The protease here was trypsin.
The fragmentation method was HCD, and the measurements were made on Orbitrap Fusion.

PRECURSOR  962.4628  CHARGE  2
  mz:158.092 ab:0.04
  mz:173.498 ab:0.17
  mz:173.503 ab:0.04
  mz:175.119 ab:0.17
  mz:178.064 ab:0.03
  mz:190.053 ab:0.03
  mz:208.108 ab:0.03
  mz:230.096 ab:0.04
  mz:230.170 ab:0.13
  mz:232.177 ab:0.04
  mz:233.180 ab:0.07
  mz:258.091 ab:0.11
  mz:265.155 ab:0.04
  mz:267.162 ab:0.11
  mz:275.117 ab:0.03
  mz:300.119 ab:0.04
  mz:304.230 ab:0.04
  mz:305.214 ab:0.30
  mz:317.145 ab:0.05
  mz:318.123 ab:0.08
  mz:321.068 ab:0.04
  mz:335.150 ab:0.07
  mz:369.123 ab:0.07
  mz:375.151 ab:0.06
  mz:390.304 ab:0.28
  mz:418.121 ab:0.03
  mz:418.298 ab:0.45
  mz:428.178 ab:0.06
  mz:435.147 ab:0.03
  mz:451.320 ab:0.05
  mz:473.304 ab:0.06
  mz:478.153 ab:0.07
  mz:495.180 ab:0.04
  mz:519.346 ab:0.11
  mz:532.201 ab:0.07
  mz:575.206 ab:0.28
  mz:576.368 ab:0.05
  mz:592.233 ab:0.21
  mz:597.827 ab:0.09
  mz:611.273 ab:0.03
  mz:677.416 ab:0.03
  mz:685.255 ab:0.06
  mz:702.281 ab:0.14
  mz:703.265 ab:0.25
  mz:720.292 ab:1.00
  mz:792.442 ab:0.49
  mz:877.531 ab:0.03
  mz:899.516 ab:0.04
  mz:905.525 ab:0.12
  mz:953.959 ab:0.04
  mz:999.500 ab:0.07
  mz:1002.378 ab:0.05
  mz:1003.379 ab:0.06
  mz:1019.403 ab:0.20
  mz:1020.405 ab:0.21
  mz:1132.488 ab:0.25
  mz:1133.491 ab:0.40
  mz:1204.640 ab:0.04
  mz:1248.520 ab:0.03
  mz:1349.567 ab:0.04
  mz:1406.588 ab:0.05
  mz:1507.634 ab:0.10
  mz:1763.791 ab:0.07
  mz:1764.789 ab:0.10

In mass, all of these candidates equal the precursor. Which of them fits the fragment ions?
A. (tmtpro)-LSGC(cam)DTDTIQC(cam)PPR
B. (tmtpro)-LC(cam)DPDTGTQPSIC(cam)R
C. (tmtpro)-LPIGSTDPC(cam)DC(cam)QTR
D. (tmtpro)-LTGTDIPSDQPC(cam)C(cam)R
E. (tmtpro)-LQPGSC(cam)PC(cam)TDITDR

It is D, (tmtpro)-LTGTDIPSDQPC(cam)C(cam)R.

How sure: very strong, 99%
Interpreted peaks:
- y(1)-NH3+, 158.092
- y(1)+, 175.119
- int PC(cam)-CO, 230.096
- int PC(cam), 258.091
- int PSD, 300.119
- intact tag, 305.214
- y(2)-NH3+, 318.123
- int C(cam)C(cam), 321.068
- y(2)+, 335.150
- int TGTD, 375.151
- a(1)+, 390.304
- int PC(cam)C(cam), 418.121
- b(1)+, 418.298
- int PSDQ, 428.178
- y(3)-NH3+, 478.153
- y(3)+, 495.180
- b(2)+, 519.346
- y(4)-NH3+, 575.206
- b(3)+, 576.368
- y(4)+, 592.233
- b(4)+, 677.416
- y(5)-NH3+, 703.265
- y(5)+, 720.292
- b(5)+, 792.442
- a(6)+, 877.531
- b(6)+, 905.525
- parent-NH3++, 953.959
- y(8)-NH3+, 1002.378
- y(8)-NH3+ isotope, 1003.379
- y(8)+, 1019.403
- y(8)+ isotope, 1020.405
- y(9)+, 1132.488
- b(9)+, 1204.640